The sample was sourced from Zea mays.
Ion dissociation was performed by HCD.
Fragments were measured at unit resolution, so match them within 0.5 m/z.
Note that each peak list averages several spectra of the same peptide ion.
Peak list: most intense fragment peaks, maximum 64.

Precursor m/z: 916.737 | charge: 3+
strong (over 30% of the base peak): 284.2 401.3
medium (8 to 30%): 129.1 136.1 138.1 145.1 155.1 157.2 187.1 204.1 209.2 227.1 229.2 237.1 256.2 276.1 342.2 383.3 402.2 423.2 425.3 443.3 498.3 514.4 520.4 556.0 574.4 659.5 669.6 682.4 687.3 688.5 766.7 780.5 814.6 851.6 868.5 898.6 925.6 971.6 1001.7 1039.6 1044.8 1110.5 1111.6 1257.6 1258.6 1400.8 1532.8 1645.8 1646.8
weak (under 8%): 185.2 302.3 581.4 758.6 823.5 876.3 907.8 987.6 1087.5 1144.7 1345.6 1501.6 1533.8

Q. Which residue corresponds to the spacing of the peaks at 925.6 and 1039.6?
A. The interval measures 114.0 and matches asparagine (N), residue mass 114.0.

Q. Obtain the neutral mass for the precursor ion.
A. 2747.189 Da [(m/z − 1.00728) × 3].

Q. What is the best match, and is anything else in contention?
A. C[Carbamidomethyl]VAHLTGEGNAFC[Carbamidomethyl]DLPEDTM[Oxidation]LPGEV
Match probability: 99%

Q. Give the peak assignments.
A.
401.3 y4
556.0 b11 2+
1645.8 b15
1110.5 b11
1646.8 b15 isotope
229.2 y2-H2O
402.2 y4 isotope
1257.6 b12
868.5 b8
514.4 y5
1532.8 b14
1039.6 b10
682.4 b6
925.6 b9
520.4 b10 2+
383.3 y4-H2O
766.7 b14 2+
814.6 b15-H2O 2+
1258.6 b12 isotope
1111.6 b11 isotope
1044.8 b19 2+
1533.8 b14 isotope
581.4 b5
823.5 b15 2+

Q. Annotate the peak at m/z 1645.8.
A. The identity of the m/z 1645.8 peak is b15: the first 15 residues (CVAHLTGEGNAFCDL), charge 1+.

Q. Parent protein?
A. Malate dehydrogenase [NADP], chloroplastic (P15719), residues 408 to 432.

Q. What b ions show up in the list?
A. b5, b6, b8, b9, b10, b11, b12, b14, b15 and b19.